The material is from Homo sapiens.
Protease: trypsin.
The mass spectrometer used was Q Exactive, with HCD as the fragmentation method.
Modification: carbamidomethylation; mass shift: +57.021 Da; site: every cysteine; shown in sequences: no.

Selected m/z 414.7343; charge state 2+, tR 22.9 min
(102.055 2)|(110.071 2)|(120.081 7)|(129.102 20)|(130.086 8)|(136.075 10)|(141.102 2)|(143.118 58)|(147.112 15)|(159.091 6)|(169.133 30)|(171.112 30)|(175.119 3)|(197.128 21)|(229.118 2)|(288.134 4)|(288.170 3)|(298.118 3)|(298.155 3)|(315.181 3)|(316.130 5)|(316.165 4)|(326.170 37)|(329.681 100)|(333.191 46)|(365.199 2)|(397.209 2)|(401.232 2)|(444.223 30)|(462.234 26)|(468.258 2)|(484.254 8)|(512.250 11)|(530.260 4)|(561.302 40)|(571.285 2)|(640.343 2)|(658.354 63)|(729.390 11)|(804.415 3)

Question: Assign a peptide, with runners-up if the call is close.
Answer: VAPVEWK, 0.99

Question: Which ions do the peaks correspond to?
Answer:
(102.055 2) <imm(E)>|(110.071 2) <?>|(120.081 7) <?>|(129.102 20) <y1-H2O+>|(130.086 8) <y1-NH3+>|(136.075 10) <?>|(141.102 2) <?>|(143.118 58) <a2+>|(147.112 15) <y1+>|(159.091 6) <imm(W)>|(169.133 30) <int PV-CO>|(171.112 30) <b2+>|(175.119 3) <?>|(197.128 21) <int PV>|(229.118 2) <int VE>|(288.134 4) <int EW-CO>|(288.170 3) <?>|(298.118 3) <int EW-H2O>|(298.155 3) <?>|(315.181 3) <y2-H2O+>|(316.130 5) <int EW>|(316.165 4) <y2-NH3+>|(326.170 37) <int PVE>|(329.681 100) <y5++>|(333.191 46) <y2+>|(365.199 2) <y6++>|(397.209 2) <int APVE>|(401.232 2) <?>|(444.223 30) <y3-H2O+>|(462.234 26) <y3+>|(468.258 2) <?>|(484.254 8) <?>|(512.250 11) <int PVEW>|(530.260 4) <?>|(561.302 40) <y4+>|(571.285 2) <?>|(640.343 2) <y5-H2O+>|(658.354 63) <y5+>|(729.390 11) <y6+>|(804.415 3) <?>

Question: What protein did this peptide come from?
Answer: Isoform 5 of Obscurin (OBSCN, Q5VST9-6), residues 3916 to 3922 (shared; other genes: 1).